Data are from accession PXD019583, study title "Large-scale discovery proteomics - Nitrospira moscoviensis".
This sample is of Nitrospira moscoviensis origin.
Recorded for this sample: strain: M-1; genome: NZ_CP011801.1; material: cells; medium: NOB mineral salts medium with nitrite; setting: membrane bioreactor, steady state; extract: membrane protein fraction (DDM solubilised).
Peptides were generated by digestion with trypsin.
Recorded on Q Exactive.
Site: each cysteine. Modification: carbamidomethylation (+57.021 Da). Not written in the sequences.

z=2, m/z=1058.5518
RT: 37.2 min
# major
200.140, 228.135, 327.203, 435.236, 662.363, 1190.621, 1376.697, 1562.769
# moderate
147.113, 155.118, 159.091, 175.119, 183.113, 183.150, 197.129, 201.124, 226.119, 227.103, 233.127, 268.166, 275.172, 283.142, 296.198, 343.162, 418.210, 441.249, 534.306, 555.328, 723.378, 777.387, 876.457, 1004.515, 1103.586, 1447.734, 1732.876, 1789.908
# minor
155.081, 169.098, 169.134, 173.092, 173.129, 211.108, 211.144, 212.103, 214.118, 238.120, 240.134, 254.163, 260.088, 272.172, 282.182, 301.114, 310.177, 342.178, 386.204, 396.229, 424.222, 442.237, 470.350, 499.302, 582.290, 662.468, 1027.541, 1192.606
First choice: NLVGGIDAWSVQVDGAVPRY [0.99]
Elemental formula: C95H146N26O29 | Mass error: +6.7 ppm | Intensity explained: 71% | Protein match: Putative Thiosulfate sulfurtransferase GlpE (NITMOv2_4164, A0A0K2GI61) | Residues: 87-106 | Taxon: Nitrospira moscoviensis | Measured neutral mass: 2115.089 Da | Order taken from the database: N1-L2, G15-A16, P18-Y20
Peak assignments: 159.091 immonium W, 169.134 internal VP-CO, 197.129 internal VP, 200.140 a2, 211.108 b2-NH3, 214.118 internal VGG, 228.135 b2, 254.163 internal PR, 268.166 internal AVP, 310.177 b3-NH3, 327.203 b3, 343.162 internal QVD, 418.210 y3-NH3, 424.222 b5-NH3, 435.236 y3, 441.249 b5, 534.306 y4, 662.363 y6, 723.378 b8-NH3, 777.387 y7, 876.457 y8, 1004.515 y9, 1103.586 y10, 1190.621 y11, 1376.697 y12, 1447.734 y13, 1562.769 y14, 1732.876 y16, 1789.908 y17